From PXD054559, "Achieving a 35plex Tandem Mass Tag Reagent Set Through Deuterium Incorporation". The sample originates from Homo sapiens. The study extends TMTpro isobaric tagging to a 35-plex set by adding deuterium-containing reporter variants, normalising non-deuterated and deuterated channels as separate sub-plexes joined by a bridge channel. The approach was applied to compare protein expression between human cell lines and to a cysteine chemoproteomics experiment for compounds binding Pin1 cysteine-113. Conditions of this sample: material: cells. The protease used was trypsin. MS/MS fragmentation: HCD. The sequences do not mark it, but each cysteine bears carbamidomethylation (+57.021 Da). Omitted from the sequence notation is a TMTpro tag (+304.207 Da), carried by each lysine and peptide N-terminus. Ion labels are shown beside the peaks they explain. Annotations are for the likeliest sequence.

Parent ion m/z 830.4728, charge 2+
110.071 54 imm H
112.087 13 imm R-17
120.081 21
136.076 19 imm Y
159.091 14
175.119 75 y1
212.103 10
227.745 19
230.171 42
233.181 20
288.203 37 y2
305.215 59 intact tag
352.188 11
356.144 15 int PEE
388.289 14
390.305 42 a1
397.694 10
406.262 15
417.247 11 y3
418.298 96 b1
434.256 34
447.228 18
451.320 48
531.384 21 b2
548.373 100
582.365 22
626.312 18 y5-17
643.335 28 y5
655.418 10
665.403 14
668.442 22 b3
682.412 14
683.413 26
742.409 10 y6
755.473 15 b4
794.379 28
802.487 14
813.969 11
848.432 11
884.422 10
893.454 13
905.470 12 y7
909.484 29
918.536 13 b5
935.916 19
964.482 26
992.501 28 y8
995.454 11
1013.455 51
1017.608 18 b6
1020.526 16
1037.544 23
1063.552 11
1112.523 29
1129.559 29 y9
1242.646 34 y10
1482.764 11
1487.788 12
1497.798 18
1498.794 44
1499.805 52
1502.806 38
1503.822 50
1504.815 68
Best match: ILHSYVPEEIR
Assignment confidence: secure
Competing matches: none found
Elemental formula: C70[13C]7H123N17[15N]2O21; Calculated mass: 1658.9316 Da; Precursor mass error: -0.4 ppm; Matched intensity: 39%; Bonds covered: 9 of 10; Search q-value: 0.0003; Source protein: 5-cytosine rRNA methyltransferase NSUN4 (NSUN4, Q96CB9); Residues: 216-226; Species: Homo sapiens; Measured neutral mass: 1658.931 Da; Stretches of unproven order: P7-E8